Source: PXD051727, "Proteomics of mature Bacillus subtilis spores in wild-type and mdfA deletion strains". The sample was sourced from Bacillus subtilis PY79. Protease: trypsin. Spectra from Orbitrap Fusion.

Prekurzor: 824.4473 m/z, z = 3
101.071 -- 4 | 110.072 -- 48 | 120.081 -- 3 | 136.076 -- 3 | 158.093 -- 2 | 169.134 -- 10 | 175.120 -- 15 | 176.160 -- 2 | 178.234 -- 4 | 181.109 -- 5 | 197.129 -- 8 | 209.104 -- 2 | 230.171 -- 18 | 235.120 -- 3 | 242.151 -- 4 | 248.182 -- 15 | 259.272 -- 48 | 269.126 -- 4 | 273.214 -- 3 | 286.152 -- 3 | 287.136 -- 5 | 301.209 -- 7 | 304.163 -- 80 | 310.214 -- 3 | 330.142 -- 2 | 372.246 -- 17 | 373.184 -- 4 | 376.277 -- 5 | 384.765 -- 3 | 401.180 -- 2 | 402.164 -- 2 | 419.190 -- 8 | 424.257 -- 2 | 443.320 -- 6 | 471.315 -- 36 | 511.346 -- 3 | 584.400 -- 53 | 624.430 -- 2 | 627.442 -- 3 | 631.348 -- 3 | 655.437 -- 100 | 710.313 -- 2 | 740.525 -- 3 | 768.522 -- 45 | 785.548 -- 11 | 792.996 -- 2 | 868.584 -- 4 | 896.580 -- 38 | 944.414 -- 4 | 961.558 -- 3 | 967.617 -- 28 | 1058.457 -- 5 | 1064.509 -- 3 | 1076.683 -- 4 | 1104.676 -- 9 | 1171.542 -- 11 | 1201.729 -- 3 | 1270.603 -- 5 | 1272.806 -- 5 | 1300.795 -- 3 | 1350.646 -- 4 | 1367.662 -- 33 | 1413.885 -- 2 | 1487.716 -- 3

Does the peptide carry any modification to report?
Yes. On the peptide: a TMT 6/10/11-plex tag on the N-terminus and deamidation on N18.

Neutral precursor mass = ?
Applying (m/z − 1.00728) × 3 yields 2470.320 Da.

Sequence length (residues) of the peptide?
The peptide is 20 residues long.

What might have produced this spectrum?
(+229.16)-AAVLALQAHPVLNSFYQN(+0.98)ER (very high, 99%)

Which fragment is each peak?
{"101.071": "imm. Q", "110.072": "imm. H", "120.081": "imm. F", "136.076": "imm. Y", "158.093": "y_1-NH3", "169.134": "internal PV-CO", "175.120": "y_1", "181.109": "internal AH-CO", "197.129": "internal PV", "209.104": "internal AH", "230.171": "intact tag", "235.120": "internal HP", "242.151": "internal LQ", "273.214": "a_1", "286.152": "y_2-H2O", "287.136": "y_2-NH3", "301.209": "b_1", "304.163": "y_2", "310.214": "internal PVL", "372.246": "b_2", "401.180": "y_3-H2O", "402.164": "y_3-NH3", "419.190": "y_3", "424.257": "internal PVLN", "443.320": "a_3", "471.315": "b_3", "584.400": "b_4", "627.442": "a_5", "655.437": "b_5", "710.313": "y_5", "740.525": "a_6", "768.522": "b_6", "868.584": "a_7", "896.580": "b_7", "944.414": "y_7", "967.617": "b_8", "1058.457": "y_8", "1076.683": "a_9", "1104.676": "b_9", "1171.542": "y_9", "1201.729": "b_10", "1270.603": "y_10", "1272.806": "a_11", "1300.795": "b_11", "1350.646": "y_11-NH3", "1367.662": "y_11", "1413.885": "b_12"}

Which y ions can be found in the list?
y1, y2, y3, y5, y7, y8, y9, y10 and y11.

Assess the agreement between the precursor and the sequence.
The calculated m/z comes out at 824.4463, for an error of +1.2 ppm.

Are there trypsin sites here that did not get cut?
Missed cleavages: none.